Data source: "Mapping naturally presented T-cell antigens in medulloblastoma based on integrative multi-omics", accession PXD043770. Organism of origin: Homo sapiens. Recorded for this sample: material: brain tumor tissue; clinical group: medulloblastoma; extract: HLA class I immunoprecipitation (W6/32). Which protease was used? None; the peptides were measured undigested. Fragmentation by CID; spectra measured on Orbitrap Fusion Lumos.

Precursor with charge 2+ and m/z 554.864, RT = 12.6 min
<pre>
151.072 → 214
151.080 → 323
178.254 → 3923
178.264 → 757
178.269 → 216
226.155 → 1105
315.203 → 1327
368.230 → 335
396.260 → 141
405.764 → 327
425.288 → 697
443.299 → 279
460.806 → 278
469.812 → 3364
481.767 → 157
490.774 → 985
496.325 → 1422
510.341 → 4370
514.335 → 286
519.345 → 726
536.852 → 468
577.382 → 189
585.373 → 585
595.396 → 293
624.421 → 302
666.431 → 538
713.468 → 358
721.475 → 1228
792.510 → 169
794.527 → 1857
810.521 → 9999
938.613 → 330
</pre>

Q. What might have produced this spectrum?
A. AVKPKAAKPKA
Reliability: 0.99

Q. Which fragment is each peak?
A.
810.521	y8
510.341	b10^2
469.812	y9^2
794.527	b8
496.325	internal PKAAK
315.203	y3
226.155	internal KP
519.345	y10^2
425.288	y4-H2O
585.373	y6
666.431	b7
713.468	y7
368.230	internal PKAA
938.613	y9
405.764	y8^2
595.396	b6
514.335	y5
443.299	y4
577.382	b6-H2O
396.260	b4

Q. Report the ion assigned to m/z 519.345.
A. The m/z 519.345 peak is y10^2, meaning the last 10 residues (VKPKAAKPKA), charge 2+.

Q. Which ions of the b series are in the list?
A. b4, b6, b7, b8 and b10.